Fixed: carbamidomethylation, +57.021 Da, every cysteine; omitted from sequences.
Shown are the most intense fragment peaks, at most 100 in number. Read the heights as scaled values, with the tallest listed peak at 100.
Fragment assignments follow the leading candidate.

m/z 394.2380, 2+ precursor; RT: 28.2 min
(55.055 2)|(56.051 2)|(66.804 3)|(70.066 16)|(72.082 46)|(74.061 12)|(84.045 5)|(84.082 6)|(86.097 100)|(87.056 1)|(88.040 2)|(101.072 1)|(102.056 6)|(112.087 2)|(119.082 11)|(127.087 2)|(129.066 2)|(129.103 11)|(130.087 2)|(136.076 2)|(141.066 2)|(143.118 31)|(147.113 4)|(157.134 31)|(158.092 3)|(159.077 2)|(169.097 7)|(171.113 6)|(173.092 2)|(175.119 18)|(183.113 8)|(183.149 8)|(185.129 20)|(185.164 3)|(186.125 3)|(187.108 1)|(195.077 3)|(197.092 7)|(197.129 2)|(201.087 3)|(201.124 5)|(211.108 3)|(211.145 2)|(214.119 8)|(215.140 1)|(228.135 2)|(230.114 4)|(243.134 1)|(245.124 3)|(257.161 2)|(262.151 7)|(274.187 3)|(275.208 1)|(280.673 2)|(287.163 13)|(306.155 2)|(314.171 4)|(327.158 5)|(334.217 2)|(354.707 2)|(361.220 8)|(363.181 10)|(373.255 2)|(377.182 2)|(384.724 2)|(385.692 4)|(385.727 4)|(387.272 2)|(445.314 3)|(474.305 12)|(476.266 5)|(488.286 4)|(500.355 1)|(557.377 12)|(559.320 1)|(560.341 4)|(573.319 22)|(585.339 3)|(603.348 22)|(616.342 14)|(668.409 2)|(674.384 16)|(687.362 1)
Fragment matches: 175.12 (y1 +R), 262.15 (y2 +S), 361.22 (y3 +V), 474.31 (y4 +L), 603.35 (y5 +E), 674.38 (y6 +A), 185.13 (b2 +LA), 314.17 (b3 +E), 158.09 (y1-NH3), 245.12 (y2-NH3), 585.34 (y5-H2O), 157.13 (a2), 385.73 (p-NH3++), 169.10 (int VS-H2O), 173.09 (int AE-CO), 187.11 (int VS), 201.09 (int AE), 215.14 (int EL-CO), 243.13 (int EL), 72.08 (Imm-V), 84.05 (Imm-E-H2O), 86.10 (Imm-L/I), 102.06 (Imm-E), 112.09 (Imm-R-NH3)
Match: LAELVSR
Certainty: 0.99
Competing matches: n/a
Modifications: none | Calculated mass: 786.4600 Da | Mass error: +1.9 ppm | Bonds covered: 6 of 6 | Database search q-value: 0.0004 | From protein: methylmalonate-semialdehyde dehydrogenase (CoA acylating) (Pden_4479, A1BAJ9)
Likely also present: VNPIGMR (2+, m/z 393.72): 214.12 (b2), 363.18 (y3), 476.27 (y4), 573.32 (y5), 687.36 (y6)

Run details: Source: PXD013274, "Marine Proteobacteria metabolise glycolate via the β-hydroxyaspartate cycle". Sample species: Paracoccus denitrificans PD1222. Recorded for this sample: strain: PD1222; material: cells; time: mid-exponential phase; extract: SDS lysate, tryptic peptides (SP3). Enzymatic digestion was performed using trypsin. Note that the instrument was Q Exactive.